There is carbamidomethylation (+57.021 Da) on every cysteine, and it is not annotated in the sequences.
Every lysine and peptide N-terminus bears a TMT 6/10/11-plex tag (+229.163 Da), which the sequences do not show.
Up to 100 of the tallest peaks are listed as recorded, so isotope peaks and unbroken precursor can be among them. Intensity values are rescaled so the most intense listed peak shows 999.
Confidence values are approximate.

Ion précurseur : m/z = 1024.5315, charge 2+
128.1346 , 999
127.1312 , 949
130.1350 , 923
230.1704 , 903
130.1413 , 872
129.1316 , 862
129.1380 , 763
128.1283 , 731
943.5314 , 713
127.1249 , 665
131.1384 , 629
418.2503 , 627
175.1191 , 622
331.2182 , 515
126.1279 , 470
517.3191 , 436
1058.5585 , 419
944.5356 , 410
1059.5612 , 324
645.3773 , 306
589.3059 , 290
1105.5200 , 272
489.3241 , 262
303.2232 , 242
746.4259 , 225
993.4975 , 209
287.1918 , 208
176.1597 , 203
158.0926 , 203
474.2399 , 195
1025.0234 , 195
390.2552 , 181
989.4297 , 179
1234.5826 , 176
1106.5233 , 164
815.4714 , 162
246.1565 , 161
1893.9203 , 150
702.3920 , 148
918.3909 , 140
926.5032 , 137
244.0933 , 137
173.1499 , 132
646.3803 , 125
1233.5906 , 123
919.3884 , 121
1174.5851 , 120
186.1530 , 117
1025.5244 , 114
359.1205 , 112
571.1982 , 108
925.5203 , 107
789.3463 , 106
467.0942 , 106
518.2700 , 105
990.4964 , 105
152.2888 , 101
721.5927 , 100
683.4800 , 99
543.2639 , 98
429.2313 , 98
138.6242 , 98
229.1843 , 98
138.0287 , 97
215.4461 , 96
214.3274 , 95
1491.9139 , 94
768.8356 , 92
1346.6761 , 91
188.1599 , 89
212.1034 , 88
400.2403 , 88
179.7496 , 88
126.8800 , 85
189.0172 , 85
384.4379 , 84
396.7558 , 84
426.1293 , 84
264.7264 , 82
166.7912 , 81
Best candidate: TSVQTEDDQLIAGQSAR 99%
Modifications: only the fixed ones | Chemical formula: C81[13C]4H143N24[15N]O33 | Explained intensity: 78% | Cleavages seen: 13 of 16 | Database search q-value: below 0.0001 | Neutral mass: 2047.048 Da | Order not shown by the fragments: E6-D7, G13-S15
Assignments: 126.13 -> reporter ion; 127.12 -> reporter ion; 127.13 -> reporter ion; 128.13 -> reporter ion; 128.13 -> reporter ion; 129.13 -> reporter ion; 129.14 -> reporter ion; 130.14 -> reporter ion; 130.14 -> reporter ion; 131.14 -> reporter ion; 158.09 -> y1-17; 175.12 -> y1; 230.17 -> whole tag; 244.09 -> int. DQ; 246.16 -> y2; 303.22 -> a1; 331.22 -> b1; 359.12 -> int. DDQ; 390.26 -> a2; 400.24 -> b2-18; 418.25 -> b2; 489.32 -> a3; 517.32 -> b3; 518.27 -> y5; 589.31 -> y6; 645.38 -> b4; 646.38 -> b4 isotope; 702.39 -> y7; 746.43 -> b5; 815.47 -> y8; 925.52 -> y9-18; 926.50 -> y9-17; 943.53 -> y9; 944.54 -> y9 isotope; 990.50 -> b7; 1058.56 -> y10; 1059.56 -> y10 isotope; 1105.52 -> b8; 1106.52 -> b8 isotope; 1233.59 -> b9; 1346.68 -> b10

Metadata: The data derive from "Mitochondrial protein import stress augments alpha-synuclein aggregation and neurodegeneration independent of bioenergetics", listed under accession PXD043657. Sample species: Mus musculus. Triton X-100 insoluble spinal cord fraction, EasyPep trypsin/Lys-C digestion, TMT labelling, pooled, high-pH reversed-phase fractionation into 8 fractions, 135 min nanoLC gradient, Orbitrap Fusion Lumos, MS2 at 50k resolution. Sample conditions: material: spinal cord, Triton X-100 insoluble fraction; extract: 0.5% Triton X-100 insoluble fraction. The digest was prepared with trypsin. Instrument = Orbitrap Fusion Lumos.